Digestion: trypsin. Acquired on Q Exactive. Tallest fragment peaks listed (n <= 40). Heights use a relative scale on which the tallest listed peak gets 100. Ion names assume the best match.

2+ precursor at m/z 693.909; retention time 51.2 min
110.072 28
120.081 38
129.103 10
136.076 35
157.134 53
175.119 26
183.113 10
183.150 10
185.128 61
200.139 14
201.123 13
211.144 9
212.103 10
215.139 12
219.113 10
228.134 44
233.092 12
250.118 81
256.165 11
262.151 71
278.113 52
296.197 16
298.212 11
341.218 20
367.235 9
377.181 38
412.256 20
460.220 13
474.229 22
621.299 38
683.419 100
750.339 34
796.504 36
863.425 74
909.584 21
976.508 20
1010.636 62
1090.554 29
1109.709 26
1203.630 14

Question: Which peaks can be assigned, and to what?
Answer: y1 at 175.119, y6 at 683.419, y7 at 796.504, y8 at 909.584, y9 at 1010.636, y10 at 1109.709, b2 at 278.113, b3 at 377.181, b4-H2O at 460.220, a2 at 250.118, internal VT-H2O at 183.113, internal LP-CO at 183.150, internal VT at 201.123, internal LP at 211.144, internal TL at 215.139, imm. Y at 136.076

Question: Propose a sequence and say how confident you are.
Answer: NYVTLLPILANR (very high, 99%)
Another precursor seems to contribute: AILNILEFPDSR/2 at m/z 694.38, with b2 at 185.128, y2 at 262.151, b3 at 298.212, b4 at 412.256, y4 at 474.229, y5 at 621.299, y6 at 750.339, y7 at 863.425, y8 at 976.508, y9 at 1090.554, y10 at 1203.630